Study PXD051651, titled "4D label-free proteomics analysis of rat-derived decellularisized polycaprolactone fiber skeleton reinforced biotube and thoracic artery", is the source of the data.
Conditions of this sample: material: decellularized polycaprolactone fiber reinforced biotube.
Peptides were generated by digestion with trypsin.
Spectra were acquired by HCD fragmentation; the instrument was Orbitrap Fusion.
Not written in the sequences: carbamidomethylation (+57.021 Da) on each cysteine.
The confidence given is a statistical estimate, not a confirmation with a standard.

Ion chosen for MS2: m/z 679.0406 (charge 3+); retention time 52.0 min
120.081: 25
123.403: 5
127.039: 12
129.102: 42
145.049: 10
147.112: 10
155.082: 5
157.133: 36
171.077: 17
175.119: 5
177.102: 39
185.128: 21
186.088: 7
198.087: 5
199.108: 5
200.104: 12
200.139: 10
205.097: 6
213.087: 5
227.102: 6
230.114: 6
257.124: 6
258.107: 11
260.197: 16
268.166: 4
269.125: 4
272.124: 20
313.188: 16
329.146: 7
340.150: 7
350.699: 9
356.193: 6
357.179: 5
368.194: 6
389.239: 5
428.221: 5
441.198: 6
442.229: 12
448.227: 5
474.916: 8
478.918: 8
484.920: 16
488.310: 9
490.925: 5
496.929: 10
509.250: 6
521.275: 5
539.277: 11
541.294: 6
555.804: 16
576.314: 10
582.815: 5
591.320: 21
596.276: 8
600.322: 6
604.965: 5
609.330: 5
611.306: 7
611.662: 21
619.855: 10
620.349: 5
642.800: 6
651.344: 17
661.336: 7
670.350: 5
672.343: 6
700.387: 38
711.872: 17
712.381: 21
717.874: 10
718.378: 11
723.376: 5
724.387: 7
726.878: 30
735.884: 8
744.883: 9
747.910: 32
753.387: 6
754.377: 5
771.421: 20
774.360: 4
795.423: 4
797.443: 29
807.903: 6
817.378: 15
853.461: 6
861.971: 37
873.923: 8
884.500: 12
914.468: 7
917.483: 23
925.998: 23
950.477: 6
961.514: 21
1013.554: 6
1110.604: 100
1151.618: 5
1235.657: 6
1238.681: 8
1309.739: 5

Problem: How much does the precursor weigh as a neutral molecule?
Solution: 2034.100 Da, found by subtracting 1.00728 from the m/z and multiplying the difference by 3.

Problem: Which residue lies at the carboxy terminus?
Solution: The residue is lysine (K).

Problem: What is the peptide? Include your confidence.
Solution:
- LAQEVANAKPEIAPDVELK - high, 99%

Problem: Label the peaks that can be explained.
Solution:
ion	m/z
y(1)-18	129.102
y(1)	147.112
a(2)	157.133
b(2)	185.128
internal AN	186.088
internal PE-28	199.108
internal AQ	200.104
internal AK	200.139
internal PD	213.087
internal PE	227.102
internal QE-28	230.114
internal ANA	257.124
internal QE	258.107
y(2)	260.197
b(3)	313.188
internal AQE	329.146
y(6)(2+)	350.699
internal VANA	356.193
internal QEV	357.179
y(3)	389.239
internal PDVE	441.198
b(4)	442.229
y(4)	488.310
b(5)	541.294
y(10)(2+)	555.804
b(11)(2+)	576.314
y(11)(2+)	619.855
y(6)	700.387
y(13)(2+)	712.381
y(14)(2+)	747.910
y(7)	771.421
y(15)(2+)	797.443
y(16)-17(2+)	853.461
y(16)(2+)	861.971
y(8)	884.500
y(17)-17(2+)	917.483
y(17)(2+)	925.998
y(18)(2+)	961.514
y(9)	1013.554
y(10)	1110.604
b(11)	1151.618
y(11)	1238.681
y(12)	1309.739

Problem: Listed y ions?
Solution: y1, y2, y3, y4, y6, y7, y8, y9, y10, y11, y12, y13, y14, y15, y16, y17 and y18.